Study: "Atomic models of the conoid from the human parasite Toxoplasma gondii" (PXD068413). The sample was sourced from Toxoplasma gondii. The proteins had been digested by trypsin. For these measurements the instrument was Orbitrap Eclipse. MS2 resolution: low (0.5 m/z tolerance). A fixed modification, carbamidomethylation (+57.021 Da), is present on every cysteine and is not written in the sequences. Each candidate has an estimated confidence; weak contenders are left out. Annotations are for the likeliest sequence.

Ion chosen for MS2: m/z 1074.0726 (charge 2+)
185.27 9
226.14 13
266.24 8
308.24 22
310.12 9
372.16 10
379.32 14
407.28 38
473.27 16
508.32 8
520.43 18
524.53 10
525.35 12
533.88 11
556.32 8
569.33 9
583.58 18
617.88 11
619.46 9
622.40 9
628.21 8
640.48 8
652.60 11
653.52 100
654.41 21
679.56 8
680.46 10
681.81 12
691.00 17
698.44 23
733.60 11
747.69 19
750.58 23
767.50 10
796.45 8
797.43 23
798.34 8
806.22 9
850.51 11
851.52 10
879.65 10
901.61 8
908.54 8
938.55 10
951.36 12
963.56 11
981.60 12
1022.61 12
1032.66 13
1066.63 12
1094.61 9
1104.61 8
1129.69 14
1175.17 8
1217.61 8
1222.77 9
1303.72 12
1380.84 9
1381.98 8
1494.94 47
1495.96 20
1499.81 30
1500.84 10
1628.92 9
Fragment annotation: y5 = 556.32; y6 = 653.52; y7 = 767.50; b4 = 372.16; b5 = 473.27; b7 = 698.44; b10 = 981.60; b11 = 1094.61; b12 = 1222.77; b14 = 1380.84; b14^2 = 691.00; b15 = 1494.94; b16^2 = 796.45; b18^2 = 901.61; b19^2 = 951.36; y7-17 = 750.58; y9-17 = 908.54; b3-18 = 226.14; b7-18 = 680.46; b10-18 = 963.56; a11 = 1066.63; y6 13C = 654.41; b14 13C = 1381.98; b15 13C = 1495.96
Interpretation: AGDKTPQPSVLQSANPPIVID
ID confidence: 99%
Modifications: none
Formula: C94H155N25O32
Calculated mass: 2146.1270 Da
Bonds covered: 11 of 20
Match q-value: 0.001
Protein: Pyruvate dehydrogenase E1 component subunit alpha (PDHE1A, S8ENF7)
Taxon: Toxoplasma gondii